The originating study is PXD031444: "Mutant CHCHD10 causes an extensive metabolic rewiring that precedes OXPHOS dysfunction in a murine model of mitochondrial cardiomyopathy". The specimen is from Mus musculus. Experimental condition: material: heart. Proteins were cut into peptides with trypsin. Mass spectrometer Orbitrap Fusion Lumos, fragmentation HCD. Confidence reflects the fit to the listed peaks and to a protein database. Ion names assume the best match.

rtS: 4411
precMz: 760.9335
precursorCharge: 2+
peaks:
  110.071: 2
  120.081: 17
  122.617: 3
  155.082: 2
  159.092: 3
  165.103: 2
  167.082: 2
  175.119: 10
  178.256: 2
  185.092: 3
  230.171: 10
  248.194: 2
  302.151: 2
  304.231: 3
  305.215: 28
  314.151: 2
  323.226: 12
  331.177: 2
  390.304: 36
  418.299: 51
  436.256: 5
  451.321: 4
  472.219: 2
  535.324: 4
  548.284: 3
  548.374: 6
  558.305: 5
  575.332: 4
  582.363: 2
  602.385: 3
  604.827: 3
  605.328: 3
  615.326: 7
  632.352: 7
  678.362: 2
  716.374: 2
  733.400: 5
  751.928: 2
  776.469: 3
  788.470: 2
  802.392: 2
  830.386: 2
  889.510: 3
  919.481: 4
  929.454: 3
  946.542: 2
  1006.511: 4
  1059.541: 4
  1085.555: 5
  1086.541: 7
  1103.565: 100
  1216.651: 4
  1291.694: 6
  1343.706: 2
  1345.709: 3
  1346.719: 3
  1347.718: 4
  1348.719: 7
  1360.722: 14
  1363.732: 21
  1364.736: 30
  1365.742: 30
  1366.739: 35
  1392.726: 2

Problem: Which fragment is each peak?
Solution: 120.08 -> Imm-F; 155.08 -> int GP; 159.09 -> Imm-W; 167.08 -> int PS-H2O; 175.12 -> y1; 185.09 -> int PS; 302.15 -> int PGF; 305.22 -> intact tag; 390.30 -> a1; 418.30 -> b1; 472.22 -> int PSWT; 558.31 -> y5-NH3; 575.33 -> y5; 602.39 -> b3; 615.33 -> y6-NH3; 632.35 -> y6; 716.37 -> y7-NH3; 733.40 -> y7; 751.93 -> parent-H2O++; 788.47 -> b4; 889.51 -> b5; 919.48 -> y8; 946.54 -> b6; 1006.51 -> y9; 1085.56 -> y10-H2O; 1086.54 -> y10-NH3; 1103.57 -> y10

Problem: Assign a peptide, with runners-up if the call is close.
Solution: (+304.21)-IPSWTGPGFVR
Estimated confidence: secure
Also possible: none